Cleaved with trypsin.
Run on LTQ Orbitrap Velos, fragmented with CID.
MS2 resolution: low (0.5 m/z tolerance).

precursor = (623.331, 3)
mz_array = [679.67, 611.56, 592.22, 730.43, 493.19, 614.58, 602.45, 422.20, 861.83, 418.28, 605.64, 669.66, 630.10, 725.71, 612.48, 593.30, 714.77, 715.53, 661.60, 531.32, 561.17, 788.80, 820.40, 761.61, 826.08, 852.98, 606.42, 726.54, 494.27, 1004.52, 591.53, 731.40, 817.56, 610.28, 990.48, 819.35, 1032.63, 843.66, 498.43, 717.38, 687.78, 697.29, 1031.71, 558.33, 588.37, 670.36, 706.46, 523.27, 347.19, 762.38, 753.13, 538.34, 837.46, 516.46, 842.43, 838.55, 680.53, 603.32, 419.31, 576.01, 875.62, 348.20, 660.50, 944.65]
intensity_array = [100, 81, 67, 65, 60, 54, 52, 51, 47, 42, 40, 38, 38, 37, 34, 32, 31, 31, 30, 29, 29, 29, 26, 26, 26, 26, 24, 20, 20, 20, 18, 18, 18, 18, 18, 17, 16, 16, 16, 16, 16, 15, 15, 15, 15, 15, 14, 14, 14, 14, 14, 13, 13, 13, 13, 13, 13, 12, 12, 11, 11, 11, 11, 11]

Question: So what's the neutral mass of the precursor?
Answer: By the relation M = (m/z − 1.00728) × 3, M is 1866.971 Da.

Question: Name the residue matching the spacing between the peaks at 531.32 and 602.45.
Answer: Gap of 71.13 observed, consistent with residue mass 71.04 for alanine (A).

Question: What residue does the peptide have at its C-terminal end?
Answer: K (lysine).

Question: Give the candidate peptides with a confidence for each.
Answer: {"EYFAVNLSTLQALAEAK": "99%"}

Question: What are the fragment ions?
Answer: 347.19 = y3 | 418.28 = y4 | 419.31 = y4+i | 422.20 = y8^2 or b3-18 | 493.19 = b4-18 | 494.27 = b4-18+i | 516.46 = y10^2 | 531.32 = y5 | 602.45 = y6 | 603.32 = y6+i | 610.28 = b5 | 630.10 = y12^2 | 669.66 = b12^2 | 679.67 = y13^2 | 714.77 = y14^2 | 725.71 = b13^2 | 730.43 = y7 | 731.40 = y7+i | 761.61 = b14^2 | 788.80 = y15^2 | 819.35 = b7-18 | 820.40 = b7-17 | 826.08 = b15^2 | 837.46 = b7 | 843.66 = y8 | 861.83 = b16^2 | 944.65 = y9 | 1031.71 = y10

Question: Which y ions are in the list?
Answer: y3, y4, y5, y6, y7, y8, y9, y10, y12, y13, y14 and y15.

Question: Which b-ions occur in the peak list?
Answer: b5, b7, b12, b13, b14, b15 and b16.